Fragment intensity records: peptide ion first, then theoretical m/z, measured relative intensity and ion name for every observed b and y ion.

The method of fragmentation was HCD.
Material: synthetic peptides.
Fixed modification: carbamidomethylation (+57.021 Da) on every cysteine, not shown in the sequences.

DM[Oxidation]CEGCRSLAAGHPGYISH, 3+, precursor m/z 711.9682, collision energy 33
156.077 | 100 [y1]; 243.109 | 43 [y2]; 263.070 | 13 [b2]
337.169 | 14 [y6^2+]; 356.193 | 9 [y3]; 405.698 | 5 [y7^2+]
423.100 | 3 [b3]; 434.209 | 3 [y8^2+]; 463.152 | 2 [b7^2+]
469.728 | 3 [y9^2+]; 506.668 | 4 [b8^2+]; 519.256 | 7 [y4]
563.210 | 2 [b9^2+]; 576.278 | 10 [y5]; 605.304 | 2 [y12^2+]
673.330 | 69 [y6]; 731.287 | 7 [b13^2+]; 791.881 | 7 [y15^2+]
808.324 | 3 [b15^2+]; 810.389 | 2 [y7]; 856.402 | 4 [y16^2+]
867.411 | 6 [y8]; 889.856 | 4 [b16^2+]; 936.417 | 11 [y17^2+]
938.448 | 5 [y9]; 946.398 | 2 [b17^2+]; 989.914 | 3 [b18^2+]
1009.485 | 3 [y10]; 1196.449 | 3 [b10]; 1324.508 | 9 [b12]
1461.567 | 2 [b13]

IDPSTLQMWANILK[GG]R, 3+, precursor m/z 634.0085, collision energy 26
175.119 | 4 [y1]; 229.118 | 28 [b2]; 379.238 | 3 [y5^2+]
414.756 | 3 [y6^2+]; 417.257 | 6 [y2]; 507.796 | 4 [y7^2+]
514.251 | 2 [b5]; 530.341 | 21 [y3]; 573.316 | 2 [y8^2+]
627.335 | 1 [b6]; 637.345 | 3 [y9^2+]; 643.425 | 6 [y4]
693.887 | 3 [y10^2+]; 744.411 | 4 [y11^2+]; 755.393 | 3 [b7]
757.468 | 18 [y5]; 787.927 | 4 [y12^2+]; 828.505 | 15 [y6]
836.454 | 100 [y13^2+]; 886.434 | 2 [b8]; 893.967 | 12 [y14^2+]
1014.584 | 7 [y7]; 1143.550 | 1 [b10]; 1145.625 | 5 [y8]
1257.593 | 1 [b11]; 1273.683 | 2 [y9]

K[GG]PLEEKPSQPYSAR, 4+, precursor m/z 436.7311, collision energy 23
175.119 | 8 [y1]; 246.156 | 7 [y2]; 297.156 | 77 [y5^2+]
333.188 | 87 [y3]; 404.701 | 3 [y7^2+]; 420.235 | 56 [b6^2+]
453.227 | 39 [y8^2+]; 468.761 | 7 [b7^2+]; 496.251 | 28 [y4]
501.260 | 5 [y13^3+]; 512.277 | 31 [b8^2+]; 517.275 | 22 [y9^2+]
523.935 | 4 [b13^3+]; 576.306 | 74 [b9^2+]; 593.304 | 100 [y5]
624.833 | 20 [b10^2+]; 711.367 | 3 [b5]; 839.462 | 10 [b6]

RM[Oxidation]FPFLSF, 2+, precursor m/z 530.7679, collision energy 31
166.086 | 88 [y1]; 253.118 | 81 [y2]; 274.636 | 8 [b4^2+]
304.144 | 4 [b2]; 366.202 | 3 [y3]; 448.228 | 4 [b7^2+]
451.212 | 36 [b3]; 695.333 | 100 [b5]; 808.417 | 60 [b6]
895.449 | 20 [b7]